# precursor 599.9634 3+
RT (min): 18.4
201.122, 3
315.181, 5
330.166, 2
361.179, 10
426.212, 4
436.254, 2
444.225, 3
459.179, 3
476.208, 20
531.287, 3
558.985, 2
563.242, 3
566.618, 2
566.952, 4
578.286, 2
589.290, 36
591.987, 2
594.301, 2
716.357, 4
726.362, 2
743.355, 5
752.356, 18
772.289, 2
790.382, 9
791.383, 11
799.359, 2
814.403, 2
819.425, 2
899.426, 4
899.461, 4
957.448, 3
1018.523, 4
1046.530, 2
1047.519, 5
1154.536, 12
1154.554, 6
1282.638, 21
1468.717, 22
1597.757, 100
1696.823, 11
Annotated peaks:
mz,ion
361.18,y_3
476.21,y_4
589.29,y_5
752.36,y_6
899.43,y_7
1154.55,y_10
1282.64,y_11
1468.72,y_12
1597.76,y_13
1696.82,y_14
201.12,b_2
330.17,b_3
899.46,b_8
1046.53,b_9
459.18,y_4-NH3
790.38,y_13-H2O++
315.18,WK internal
426.21,EWK-H2O internal
444.23,EWK internal
Proposed sequence: TVEWKPTGFYLN[Deamidated]GER (99%)
Molecular formula: C83H120N20O25 | Error: -2.8 ppm | Bonds covered: 10 of 14 | Protein match: Glycoside hydrolase family 2 sugar binding (Amuc_0290, B2UMS6) | Protein positions: 449-463 | Protein's organism: Akkermansia muciniphila | Neutral mass: 1796.868 Da | Order taken from the database: P6-G8, G13-R15

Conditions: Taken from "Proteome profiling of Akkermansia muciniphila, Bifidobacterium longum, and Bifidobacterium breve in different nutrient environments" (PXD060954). Taxon: Akkermansia muciniphila ATCC BAA-835. Conditions of this sample: strain: ATCC BAA-835; treatment: monoculture; medium: BHI base medium; material: cell pellet; time: 24 h. Proteins were cut into peptides with trypsin. The instrument in this experiment was timsTOF Pro.